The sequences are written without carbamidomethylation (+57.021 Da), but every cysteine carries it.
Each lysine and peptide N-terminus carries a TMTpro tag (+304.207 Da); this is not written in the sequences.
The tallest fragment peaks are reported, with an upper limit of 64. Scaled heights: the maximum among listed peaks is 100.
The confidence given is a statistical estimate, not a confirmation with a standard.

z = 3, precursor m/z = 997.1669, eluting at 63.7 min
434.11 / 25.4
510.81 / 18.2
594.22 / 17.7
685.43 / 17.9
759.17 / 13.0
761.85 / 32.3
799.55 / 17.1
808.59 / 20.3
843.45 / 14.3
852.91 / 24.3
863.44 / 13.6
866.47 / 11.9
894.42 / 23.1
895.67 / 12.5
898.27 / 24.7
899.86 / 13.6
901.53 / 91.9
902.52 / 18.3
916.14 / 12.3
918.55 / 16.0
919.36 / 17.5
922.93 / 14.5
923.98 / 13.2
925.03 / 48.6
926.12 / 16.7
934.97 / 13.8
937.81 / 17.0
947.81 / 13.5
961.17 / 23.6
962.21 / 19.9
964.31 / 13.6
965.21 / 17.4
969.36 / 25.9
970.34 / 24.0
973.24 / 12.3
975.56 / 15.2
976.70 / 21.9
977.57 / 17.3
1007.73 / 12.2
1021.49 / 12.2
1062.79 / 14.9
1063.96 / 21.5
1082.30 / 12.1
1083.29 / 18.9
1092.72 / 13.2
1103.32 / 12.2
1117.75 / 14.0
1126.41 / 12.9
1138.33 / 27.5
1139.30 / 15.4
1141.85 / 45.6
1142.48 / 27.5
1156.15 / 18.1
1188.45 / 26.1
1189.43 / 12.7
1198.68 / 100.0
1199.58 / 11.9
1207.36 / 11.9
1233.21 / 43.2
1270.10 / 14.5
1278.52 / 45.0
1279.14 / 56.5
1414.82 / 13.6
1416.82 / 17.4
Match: KAPDAGGCLHADPDLGVLCPTGC (confidence 90%)
Calculated monoisotopic mass: 2988.4753 Da; Matched intensity: 36%; Backbone bonds with an ion: 8 of 22; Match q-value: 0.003; Measured neutral mass: 2988.479 Da; Peptide ends: one end was not made by the enzyme; Order not fixed by the main ion series: K1-D4, A5-D12, P13-D14, P20-C23
Fragment ions: 434.11 is y4, 594.22 is y5, 863.44 is y8, 1188.45 is y11, 510.81 is b4^2, 901.53 is b12^2, 1007.73 is b14^2, 1063.96 is b15^2, 1092.72 is b16^2, 1141.85 is b17^2, 761.85 is b17^3, 1198.68 is b18^2, 1279.14 is b19^2, 808.59 is b2 or b10^2, 1189.43 is y11 M+1

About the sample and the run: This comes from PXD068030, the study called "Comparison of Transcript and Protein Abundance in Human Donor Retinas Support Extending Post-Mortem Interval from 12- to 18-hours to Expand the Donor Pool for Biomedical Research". In terms of species, the sample is from Homo sapiens. Sample details: material: retina (macular punch inferior to fovea); mixed in multiplex: post-mortem interval 12 h and 18 h, 7 donors; fraction: high pH fraction 25% acetonitrile. Proteins were proteolysed with trypsin. MS/MS on Orbitrap Eclipse, fragmentation by CID. Fragment masses are of low resolution, good to about 0.5 m/z.